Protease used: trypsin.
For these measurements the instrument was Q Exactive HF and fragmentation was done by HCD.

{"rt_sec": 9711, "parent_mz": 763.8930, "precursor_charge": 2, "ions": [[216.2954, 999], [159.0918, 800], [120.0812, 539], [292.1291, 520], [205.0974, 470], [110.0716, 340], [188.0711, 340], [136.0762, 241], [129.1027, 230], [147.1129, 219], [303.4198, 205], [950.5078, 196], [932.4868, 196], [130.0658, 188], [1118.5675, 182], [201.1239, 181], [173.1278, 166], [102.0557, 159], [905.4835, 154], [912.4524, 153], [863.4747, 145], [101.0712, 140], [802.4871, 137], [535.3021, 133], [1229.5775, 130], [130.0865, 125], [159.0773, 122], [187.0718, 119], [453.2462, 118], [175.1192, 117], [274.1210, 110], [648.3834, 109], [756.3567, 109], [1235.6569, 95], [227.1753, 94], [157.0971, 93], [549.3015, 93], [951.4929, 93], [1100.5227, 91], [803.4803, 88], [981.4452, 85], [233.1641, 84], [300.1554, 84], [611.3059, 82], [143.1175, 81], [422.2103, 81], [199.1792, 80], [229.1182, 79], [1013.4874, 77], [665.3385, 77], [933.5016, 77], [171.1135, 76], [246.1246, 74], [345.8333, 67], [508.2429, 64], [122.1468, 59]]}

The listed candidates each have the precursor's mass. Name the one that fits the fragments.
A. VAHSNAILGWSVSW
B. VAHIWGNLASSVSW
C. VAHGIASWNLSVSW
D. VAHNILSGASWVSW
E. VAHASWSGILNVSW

The answer is D.

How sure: secure, 99%
Peak annotations: 205.10 -> y(1); 292.13 -> y(2); 171.11 -> b(2); 422.21 -> b(4); 535.30 -> b(5); 648.38 -> b(6); 863.47 -> b(9); 950.51 -> b(10); 1235.66 -> b(12); 274.12 -> y(2)-18; 932.49 -> b(10)-18; 1118.57 -> b(11)-18; 143.12 -> a(2); 110.07 -> imm. H; 159.09 -> imm. W